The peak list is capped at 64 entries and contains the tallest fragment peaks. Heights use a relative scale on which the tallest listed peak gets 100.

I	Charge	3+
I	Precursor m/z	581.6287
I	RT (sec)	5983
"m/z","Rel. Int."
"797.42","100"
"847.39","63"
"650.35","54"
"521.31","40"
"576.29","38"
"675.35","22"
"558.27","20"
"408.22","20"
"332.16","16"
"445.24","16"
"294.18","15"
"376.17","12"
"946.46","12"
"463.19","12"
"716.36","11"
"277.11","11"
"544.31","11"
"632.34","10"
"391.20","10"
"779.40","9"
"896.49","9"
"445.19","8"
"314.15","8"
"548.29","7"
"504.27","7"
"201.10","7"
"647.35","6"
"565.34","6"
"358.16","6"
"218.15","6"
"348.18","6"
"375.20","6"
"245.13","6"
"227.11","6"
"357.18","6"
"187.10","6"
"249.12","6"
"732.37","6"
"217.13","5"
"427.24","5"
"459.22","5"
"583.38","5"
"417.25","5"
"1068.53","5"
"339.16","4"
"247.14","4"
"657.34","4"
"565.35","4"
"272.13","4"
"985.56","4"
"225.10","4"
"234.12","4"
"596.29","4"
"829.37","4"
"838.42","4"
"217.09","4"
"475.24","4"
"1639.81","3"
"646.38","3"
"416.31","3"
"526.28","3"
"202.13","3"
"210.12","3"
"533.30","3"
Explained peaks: y2 +FK (294.18) | y3 +N (408.22) | y4 +L (521.31) | y5 +E (650.35) | y6 +F (797.42) | y7 +V (896.49) | y9 +GD (1068.53) | b3 +MPF (376.17) | b4 +S (463.19) | b5 +L (576.29) | b6 +V (675.35) | b7 +G (732.37) | b8 +D (847.39) | b9 +V (946.46) | y3-NH3 (391.20) | y4-NH3 (504.27) | y5-H2O (632.34) | y6-H2O (779.40) | b3-H2O (358.16) | b4-H2O (445.19) | b5-H2O (558.27) | b6-H2O (657.34) | a2 (201.10) | a3 (348.18) | a6 (647.35) | int PF-CO (217.13) | int PF (245.13) | int VF (247.14) | int FE-CO (249.12) | int FE (277.11) | int PFS-H2O (314.15) | int PFS (332.16) | int ELN-H2O (339.16) | int ELN (357.18) | int LNF (375.20) | int PFSL (445.24) | int PFSLV (544.31)
ID: MPFSLVGDVFELNFK [99%]
Modifications: none
Monoisotopic mass: 1741.8749 Da
Precursor error: -6.1 ppm
Cleavages seen: 11 of 14
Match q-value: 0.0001
Protein's organism: Rattus norvegicus
Measured neutral mass: 1741.864 Da
Order taken from the database: M1-F3, F14-K15

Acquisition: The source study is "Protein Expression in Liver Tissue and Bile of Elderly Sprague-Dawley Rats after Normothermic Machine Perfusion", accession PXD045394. Origin (species): Rattus norvegicus. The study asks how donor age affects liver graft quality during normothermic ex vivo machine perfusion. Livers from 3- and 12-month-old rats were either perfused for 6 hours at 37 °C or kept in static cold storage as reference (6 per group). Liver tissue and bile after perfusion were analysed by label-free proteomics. Experimental condition: strain: Sprague-Dawley; material: liver tissue. Digestion of the proteins employed trypsin. Instrument of acquisition: impact II.